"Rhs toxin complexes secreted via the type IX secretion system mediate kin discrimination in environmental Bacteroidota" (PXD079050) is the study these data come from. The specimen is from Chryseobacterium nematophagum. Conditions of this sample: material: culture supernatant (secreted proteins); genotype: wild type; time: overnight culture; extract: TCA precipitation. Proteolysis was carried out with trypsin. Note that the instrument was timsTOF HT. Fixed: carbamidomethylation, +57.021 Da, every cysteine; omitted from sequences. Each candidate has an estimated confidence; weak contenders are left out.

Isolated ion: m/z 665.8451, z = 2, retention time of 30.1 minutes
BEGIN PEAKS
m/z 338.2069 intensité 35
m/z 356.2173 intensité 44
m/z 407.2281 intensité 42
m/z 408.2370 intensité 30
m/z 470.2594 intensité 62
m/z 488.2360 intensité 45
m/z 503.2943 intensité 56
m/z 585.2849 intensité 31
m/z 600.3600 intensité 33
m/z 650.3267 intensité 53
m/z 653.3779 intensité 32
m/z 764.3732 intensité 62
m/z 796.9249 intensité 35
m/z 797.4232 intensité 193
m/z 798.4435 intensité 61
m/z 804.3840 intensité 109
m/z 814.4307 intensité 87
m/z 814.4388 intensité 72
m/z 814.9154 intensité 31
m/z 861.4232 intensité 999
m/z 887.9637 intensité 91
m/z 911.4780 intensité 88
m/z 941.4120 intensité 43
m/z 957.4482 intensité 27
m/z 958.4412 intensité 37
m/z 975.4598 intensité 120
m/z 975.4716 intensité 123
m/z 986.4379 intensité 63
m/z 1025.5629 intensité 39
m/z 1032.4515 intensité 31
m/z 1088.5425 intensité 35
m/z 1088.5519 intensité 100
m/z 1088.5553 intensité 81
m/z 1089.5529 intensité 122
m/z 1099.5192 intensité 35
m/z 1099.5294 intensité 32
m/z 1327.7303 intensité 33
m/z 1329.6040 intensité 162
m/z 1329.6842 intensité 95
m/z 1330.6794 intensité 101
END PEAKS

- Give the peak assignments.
  503.2943	y4
650.3267	y5
764.3732	y6
861.4232	y7
975.4716	y8
488.2360	y8++
1088.5519	y9
356.2173	b3
470.2594	b4
797.4232	y7-CH4SO
957.4482	y8-H2O
958.4412	y8-NH3
338.2069	b3-H2O
1330.6794	p
1089.5529	y9 iso1

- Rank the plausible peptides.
  EILNPNM(+15.99)SQLR (0.99)

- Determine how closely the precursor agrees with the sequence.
  Expected m/z 665.8428; deviation +3.4 ppm.